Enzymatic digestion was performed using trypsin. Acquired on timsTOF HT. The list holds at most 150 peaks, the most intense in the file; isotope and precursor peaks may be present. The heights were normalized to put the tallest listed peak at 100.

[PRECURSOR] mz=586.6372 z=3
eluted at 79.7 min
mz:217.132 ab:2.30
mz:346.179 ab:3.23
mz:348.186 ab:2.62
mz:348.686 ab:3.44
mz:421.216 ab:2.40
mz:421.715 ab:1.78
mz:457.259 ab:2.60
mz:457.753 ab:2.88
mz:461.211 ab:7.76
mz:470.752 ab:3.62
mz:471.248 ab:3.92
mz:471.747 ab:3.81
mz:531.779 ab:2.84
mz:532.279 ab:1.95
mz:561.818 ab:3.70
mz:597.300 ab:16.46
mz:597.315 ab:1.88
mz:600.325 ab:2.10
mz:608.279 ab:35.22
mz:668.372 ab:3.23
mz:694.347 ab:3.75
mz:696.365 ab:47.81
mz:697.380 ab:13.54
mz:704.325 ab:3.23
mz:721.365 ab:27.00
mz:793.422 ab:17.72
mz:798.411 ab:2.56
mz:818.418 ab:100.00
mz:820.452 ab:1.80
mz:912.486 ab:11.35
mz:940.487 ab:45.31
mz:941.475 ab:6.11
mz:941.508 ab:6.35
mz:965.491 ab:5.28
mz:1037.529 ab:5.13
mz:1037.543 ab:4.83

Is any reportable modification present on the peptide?
No reportable modification.

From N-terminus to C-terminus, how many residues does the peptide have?
A total of 15 residues.

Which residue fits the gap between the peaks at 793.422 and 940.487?
Measured gap 147.065 versus residue mass 147.068: a match to phenylalanine (F).

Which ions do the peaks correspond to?
346.179: y(3) +NGR, 461.211: y(4) +D, 608.279: y(5) +F, 721.365: y(6) +L, 818.418: y(7) +P, 965.491: y(8) +F, 531.779: y(9)^2 +P, 597.300: b(5), 696.365: b(6) +V, 348.686: b(6)^2, 793.422: b(7) +P, 940.487: b(8) +F, 470.752: b(8)^2, 1037.543: b(9) +P, 704.325: y(6)-17, 668.372: a(6), 532.279: y(9)^2 13C

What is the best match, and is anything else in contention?
LDRPDVPFPLFDNGR
Reliability: 0.99

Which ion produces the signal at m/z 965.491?
m/z 965.491 is labelled y(8), which refers to the last 8 residues (FPLFDNGR), charge 1+.

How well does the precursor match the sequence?
Taking 586.6372 as the calculated m/z, the error equals +0.1 ppm.